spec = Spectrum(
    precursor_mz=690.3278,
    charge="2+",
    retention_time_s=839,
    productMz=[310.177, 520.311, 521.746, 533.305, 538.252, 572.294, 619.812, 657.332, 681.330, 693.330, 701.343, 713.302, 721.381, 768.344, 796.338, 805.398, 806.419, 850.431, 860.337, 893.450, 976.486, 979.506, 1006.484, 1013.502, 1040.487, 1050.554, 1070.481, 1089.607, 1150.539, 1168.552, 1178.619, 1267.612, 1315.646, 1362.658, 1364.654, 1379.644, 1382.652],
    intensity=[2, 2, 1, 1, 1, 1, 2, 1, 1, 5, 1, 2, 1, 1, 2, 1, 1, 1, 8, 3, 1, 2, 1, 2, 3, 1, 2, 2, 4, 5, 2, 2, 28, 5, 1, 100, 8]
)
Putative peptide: C(+39.99)IRNEGM(+15.99)PIYK 35%
Assignments:
mz,ion
1379.644,p
860.337,b7
1070.481,b9
713.302,b6
796.338,b7-CH4SO
520.311,y4
310.177,y2

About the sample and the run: The sample was taken from Mus musculus. Experimental condition: extract: BONCAT-labelled protein enrichment (DBCO beads). Proteolysis: trypsin. Recorded on timsTOF Pro.